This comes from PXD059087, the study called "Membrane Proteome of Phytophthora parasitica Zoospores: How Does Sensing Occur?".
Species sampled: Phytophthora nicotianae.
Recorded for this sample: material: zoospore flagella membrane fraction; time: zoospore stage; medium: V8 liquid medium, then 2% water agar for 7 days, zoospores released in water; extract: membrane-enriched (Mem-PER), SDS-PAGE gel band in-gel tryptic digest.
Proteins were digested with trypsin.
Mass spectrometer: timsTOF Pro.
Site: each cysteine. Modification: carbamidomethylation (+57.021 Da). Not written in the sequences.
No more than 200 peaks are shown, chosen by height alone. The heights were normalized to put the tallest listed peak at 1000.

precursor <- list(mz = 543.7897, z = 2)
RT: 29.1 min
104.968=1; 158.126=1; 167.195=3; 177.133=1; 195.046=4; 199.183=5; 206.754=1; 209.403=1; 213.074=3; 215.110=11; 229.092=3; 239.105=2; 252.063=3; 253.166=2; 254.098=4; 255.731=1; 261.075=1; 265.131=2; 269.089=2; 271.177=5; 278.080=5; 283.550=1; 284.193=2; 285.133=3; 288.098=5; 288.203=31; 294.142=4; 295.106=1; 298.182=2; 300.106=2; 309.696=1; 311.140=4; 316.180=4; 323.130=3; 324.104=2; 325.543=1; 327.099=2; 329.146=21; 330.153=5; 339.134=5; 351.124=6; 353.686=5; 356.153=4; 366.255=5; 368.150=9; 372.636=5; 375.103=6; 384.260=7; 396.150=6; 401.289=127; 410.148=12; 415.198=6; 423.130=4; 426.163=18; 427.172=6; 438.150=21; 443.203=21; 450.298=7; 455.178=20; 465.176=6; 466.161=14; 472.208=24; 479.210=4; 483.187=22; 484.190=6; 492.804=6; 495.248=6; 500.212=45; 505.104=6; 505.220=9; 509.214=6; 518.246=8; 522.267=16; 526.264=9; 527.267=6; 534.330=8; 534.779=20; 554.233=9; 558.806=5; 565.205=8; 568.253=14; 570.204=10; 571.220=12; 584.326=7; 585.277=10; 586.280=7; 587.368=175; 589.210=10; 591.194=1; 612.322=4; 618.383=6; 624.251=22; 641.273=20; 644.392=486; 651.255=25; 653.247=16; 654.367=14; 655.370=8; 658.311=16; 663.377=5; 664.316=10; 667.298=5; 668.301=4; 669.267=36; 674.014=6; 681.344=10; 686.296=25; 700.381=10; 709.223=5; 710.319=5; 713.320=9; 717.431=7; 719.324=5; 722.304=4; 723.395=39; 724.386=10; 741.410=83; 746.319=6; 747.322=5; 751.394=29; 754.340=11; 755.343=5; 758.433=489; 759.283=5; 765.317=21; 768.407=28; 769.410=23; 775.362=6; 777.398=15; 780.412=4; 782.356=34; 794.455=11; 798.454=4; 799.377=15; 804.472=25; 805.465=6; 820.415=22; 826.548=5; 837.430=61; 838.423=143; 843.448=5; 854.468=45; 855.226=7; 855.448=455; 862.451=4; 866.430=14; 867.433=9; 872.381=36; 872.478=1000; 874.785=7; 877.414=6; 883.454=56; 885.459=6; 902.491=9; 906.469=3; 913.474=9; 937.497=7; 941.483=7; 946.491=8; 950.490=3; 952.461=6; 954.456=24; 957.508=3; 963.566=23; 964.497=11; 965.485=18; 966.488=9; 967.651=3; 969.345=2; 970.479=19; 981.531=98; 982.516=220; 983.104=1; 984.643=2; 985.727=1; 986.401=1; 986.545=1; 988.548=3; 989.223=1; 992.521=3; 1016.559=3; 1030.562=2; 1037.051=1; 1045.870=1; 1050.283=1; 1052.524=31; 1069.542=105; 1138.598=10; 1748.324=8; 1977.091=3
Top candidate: DVNNGWLIR
Confidence: 99%
Precursor mass error: +2.8 ppm
Intensity explained: 61%
Bonds covered: 6 of 8
Interpreted peaks: y7 872.478; y6 758.433; y5 644.392; y7-NH3 855.448; y4 587.368; y3 401.289; y6-NH3 741.410; b5 500.212; b6-NH3 669.267; b7-NH3 782.356; y2 288.203; b6 686.296; b5-NH3 483.187; b3 329.146; parent-H2O^2 534.779; b4-NH3 426.163; b7 799.377; y3-NH3 384.260; b5-NH3 M+1 484.190; y2-NH3 271.177; b3-H2O 311.140; internal NN 229.092